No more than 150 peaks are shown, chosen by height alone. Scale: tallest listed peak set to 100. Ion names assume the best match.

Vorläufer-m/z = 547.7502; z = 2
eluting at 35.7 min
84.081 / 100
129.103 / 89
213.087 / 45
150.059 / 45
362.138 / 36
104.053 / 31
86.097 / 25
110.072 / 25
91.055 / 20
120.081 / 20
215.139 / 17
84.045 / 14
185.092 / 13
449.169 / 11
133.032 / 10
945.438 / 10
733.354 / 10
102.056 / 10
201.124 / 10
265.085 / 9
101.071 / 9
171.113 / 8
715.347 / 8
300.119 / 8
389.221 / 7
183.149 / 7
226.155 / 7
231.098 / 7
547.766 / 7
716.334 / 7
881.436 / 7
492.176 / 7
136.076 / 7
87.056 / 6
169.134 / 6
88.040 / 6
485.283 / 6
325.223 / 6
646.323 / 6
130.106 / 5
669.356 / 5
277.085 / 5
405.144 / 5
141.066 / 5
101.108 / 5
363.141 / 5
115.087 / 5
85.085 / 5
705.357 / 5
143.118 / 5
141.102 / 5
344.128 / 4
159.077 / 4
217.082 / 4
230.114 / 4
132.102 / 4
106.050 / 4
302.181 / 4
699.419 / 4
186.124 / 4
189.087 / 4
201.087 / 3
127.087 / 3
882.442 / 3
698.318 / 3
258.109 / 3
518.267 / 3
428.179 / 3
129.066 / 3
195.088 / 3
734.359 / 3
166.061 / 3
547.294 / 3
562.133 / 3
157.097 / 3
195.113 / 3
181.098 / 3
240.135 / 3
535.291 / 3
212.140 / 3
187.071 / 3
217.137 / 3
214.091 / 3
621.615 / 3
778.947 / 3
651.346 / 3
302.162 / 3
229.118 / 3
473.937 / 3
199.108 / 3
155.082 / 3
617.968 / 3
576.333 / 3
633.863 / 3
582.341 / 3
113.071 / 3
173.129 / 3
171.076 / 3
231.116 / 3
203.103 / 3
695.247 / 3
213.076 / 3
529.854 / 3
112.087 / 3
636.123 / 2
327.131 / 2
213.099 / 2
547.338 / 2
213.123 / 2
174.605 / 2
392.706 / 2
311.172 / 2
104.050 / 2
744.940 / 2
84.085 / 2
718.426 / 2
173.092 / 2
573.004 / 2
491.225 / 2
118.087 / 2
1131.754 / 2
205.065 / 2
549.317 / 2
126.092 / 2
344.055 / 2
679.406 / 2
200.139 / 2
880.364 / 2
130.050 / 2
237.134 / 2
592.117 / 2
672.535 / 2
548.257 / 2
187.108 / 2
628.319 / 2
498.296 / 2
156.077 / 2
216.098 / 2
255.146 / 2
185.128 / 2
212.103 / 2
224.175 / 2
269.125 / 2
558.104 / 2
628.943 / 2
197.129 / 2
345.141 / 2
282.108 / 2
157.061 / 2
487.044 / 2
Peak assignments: 84.081 -> immonium K-17, 150.059 -> y(1), 362.138 -> y(3), 104.053 -> immonium M, 86.097 -> immonium L/I, 84.045 -> immonium E-18, 449.169 -> y(4), 945.438 -> b(8), 733.354 -> b(6), 102.056 -> immonium E, 265.085 -> y(2), 101.071 -> immonium Q, 715.347 -> b(6)-18, 300.119 -> int. SPD, 389.221 -> b(3), 716.334 -> b(6)-17, 881.436 -> b(8)-64, 492.176 -> int. M(+15.99)EQS, 88.040 -> immonium D, 325.223 -> b(3)-64, 646.323 -> b(5), 669.356 -> b(6)-64, 405.144 -> int. M(+15.99)EQ, 101.108 -> a(1), 363.141 -> y(3) iso1, 85.085 -> immonium K-17 iso1, 705.357 -> a(6), 344.128 -> y(3)-18, 882.442 -> b(8)-64 iso1, 518.267 -> b(4), 428.179 -> int. QSPD, 734.359 -> b(6) iso1, 327.131 -> int. EQS-18, 628.319 -> b(5)-18, 224.175 -> b(2)-18, 345.141 -> int. EQS, 282.108 -> int. SPD-18
Shortlist:
1. KIM(+15.99)EQSPDM [very high]
Monoisotopic mass: 1093.4784 Da | Precursor mass error: +6.8 ppm | Matched intensity: 42% | Stretches of unproven order: K1-M3

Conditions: Species sampled: Homo sapiens. Experimental condition: strain: HAP1; material: cultured cells; extract: HLA class I immunopeptides (W6/32 immunoprecipitation). These peptides were analyzed without prior protease digestion. The instrument was Q Exactive HF, and the fragmentation method was HCD.